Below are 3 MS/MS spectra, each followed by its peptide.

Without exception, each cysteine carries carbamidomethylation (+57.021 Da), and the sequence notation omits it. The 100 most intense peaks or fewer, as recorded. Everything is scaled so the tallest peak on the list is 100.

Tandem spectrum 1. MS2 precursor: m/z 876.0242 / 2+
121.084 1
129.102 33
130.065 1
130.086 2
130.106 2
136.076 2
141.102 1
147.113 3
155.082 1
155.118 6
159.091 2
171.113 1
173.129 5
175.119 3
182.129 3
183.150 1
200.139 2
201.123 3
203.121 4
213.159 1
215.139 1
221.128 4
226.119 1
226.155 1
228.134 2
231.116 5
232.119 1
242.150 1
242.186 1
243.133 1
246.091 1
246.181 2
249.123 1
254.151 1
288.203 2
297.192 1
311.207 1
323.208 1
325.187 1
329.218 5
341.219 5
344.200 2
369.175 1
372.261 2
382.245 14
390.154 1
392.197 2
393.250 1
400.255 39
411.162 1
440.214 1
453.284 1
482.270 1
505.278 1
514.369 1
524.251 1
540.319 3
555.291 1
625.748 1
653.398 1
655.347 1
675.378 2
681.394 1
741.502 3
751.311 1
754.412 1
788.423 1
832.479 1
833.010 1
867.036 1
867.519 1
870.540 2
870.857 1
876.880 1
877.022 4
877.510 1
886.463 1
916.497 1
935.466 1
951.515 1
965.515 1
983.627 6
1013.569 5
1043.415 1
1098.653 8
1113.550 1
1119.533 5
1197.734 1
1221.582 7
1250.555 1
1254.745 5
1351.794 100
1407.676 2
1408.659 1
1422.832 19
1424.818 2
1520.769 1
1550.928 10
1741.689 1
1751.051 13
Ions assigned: 1351.79 y12, 400.26 b4, 1422.83 y13, 382.25 b4-H2O, 1751.05 precursor, 1550.93 y14, 1098.65 y9, 983.63 y8, 329.22 b3, 173.13 a2, 1254.75 y11, 341.22 int NIL, 201.12 b2, 741.50 y6, 175.12 y1, 870.54 y7, 228.13 int NI, 288.20 y2, 200.14 int KA, 372.26 a4, 514.37 y4, 369.18 int PGVD, 155.08 int PG, 325.19 int APGV, 311.21 b3-H2O, 254.15 int PGV, 243.13 int LE, 215.14 int LE-CO, 297.19 int KAP, 653.40 b7, 242.19 int LK, 226.12 int APG, 867.52 precursor-NH3^2
Matches:
#1 SLKAPGVDLENILILR: very high, 99%
Elemental formula: C79H139N21O23 | Precursor error: -0.8 ppm | Protein match: Rieske domain-containing protein (NEMVEDRAFT_v1g86396, A7RMA2) | Location: 238-253 | Organism: Nematostella vectensis

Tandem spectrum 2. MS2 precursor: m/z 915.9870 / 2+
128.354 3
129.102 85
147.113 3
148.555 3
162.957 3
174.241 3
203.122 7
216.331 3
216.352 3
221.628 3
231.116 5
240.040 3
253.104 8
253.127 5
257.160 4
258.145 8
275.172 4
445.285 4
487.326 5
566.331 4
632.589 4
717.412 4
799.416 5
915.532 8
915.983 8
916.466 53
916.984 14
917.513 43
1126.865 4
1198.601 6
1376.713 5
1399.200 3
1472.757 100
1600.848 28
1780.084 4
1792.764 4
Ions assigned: 1472.76 y14, 129.10 y1-H2O, 1600.85 y15, 915.98 precursor^2, 258.15 y2-NH3, 203.12 a2, 231.12 b2, 487.33 y4, 717.41 y6, 275.17 y2, 257.16 y2-H2O, 147.11 y1
Matches:
#1 MVKPGAENSTVTELVQK: high, 90%
Elemental formula: C78H135N21O27S | Precursor error: +2.0 ppm | Protein match: Peptidase M24 domain-containing protein (NEMVEDRAFT_v1g171629, A7SKM1) | Location: 160-176 | Organism: Nematostella vectensis

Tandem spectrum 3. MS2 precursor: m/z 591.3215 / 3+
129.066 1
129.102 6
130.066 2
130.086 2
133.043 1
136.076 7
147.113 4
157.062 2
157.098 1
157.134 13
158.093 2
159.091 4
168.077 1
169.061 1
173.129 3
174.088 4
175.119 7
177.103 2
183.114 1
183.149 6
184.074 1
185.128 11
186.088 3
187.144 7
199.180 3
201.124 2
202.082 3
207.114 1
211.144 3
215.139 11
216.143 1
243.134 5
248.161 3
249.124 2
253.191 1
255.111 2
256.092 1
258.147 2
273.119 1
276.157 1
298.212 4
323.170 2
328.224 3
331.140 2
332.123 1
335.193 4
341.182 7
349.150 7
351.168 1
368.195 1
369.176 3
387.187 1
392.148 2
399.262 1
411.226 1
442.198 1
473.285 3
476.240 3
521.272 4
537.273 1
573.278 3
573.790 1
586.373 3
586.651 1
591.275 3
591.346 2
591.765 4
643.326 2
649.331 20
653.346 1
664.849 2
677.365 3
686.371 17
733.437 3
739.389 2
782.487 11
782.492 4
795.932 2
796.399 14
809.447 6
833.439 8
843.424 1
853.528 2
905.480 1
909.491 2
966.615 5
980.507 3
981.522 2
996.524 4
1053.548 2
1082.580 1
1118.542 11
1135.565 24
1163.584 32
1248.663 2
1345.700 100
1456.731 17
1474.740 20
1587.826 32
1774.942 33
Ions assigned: 1345.70 y11, 1587.83 y13, 1135.57 y9, 1474.74 y12, 1456.73 y12-H2O, 157.13 a2, 215.14 int IE-CO, 185.13 b2, 1118.54 y9-NH3, 136.08 imm(Y), 175.12 y1, 183.15 int PI-CO, 809.45 y6, 243.13 int IE, 298.21 b3, 211.14 int PI, 158.09 y1-NH3, 653.35 y5, 216.14 int IE-CO isotope
Matches:
#1 ALIEPIPNDRYPFAR: very high, 99%
Elemental formula: C82H126N22O22 | Precursor error: +0.5 ppm | Protein match: Uncharacterized protein (NEMVEDRAFT_v1g243995, A7SAL8) | Location: 74-88 | Organism: Nematostella vectensis

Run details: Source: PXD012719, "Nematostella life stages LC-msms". Biological source: Nematostella vectensis. Proteins were cut into peptides with trypsin. Spectra were acquired on Q Exactive. Fragment peaks have been charge-reduced to 1+ wherever their charge could be determined.